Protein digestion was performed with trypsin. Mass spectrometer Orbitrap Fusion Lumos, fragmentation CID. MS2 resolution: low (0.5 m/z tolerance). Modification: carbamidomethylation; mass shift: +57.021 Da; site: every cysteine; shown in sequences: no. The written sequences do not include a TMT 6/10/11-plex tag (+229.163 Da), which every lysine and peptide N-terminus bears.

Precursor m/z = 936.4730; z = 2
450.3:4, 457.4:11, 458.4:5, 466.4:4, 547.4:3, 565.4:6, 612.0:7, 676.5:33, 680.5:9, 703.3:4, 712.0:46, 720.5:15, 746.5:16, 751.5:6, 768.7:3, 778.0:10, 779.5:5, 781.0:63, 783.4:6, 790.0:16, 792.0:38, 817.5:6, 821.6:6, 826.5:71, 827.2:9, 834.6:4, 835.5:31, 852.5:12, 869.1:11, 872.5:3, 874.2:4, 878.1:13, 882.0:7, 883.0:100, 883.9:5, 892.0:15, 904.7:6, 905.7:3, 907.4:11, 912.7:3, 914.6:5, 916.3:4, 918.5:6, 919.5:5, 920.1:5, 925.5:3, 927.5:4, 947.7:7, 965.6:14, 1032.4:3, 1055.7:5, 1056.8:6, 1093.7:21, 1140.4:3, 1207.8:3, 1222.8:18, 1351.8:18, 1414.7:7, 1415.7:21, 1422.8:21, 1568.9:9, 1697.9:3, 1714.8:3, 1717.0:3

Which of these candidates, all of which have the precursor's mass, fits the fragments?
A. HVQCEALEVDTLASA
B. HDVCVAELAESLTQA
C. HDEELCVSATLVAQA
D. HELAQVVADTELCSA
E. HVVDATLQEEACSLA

Answer: E (HVVDATLQEEACSLA). The matched b and y ions number 5 for A, 3 for B, 2 for C, 8 for D and 20 for E.

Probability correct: 99%
Peak assignments:
- b14-H2O++, 883.0
- b13-H2O++, 826.5
- b11++, 712.0
- b12++, 792.0
- b10++, 676.5
- b13++, 835.5
- b11, 1422.8
- b8, 1093.7
- b9, 1222.8
- b10, 1351.8
- b14++, 892.0
- b7, 965.6
- b6, 852.5
- y8, 907.4
- b4, 680.5
- b9++, 612.0
- b7-H2O, 947.7
- b3, 565.4
- b5, 751.5
- y7, 779.5
- y4, 450.3
- precursor-H2O++, 927.5
- b6-H2O, 834.6
- b2, 466.4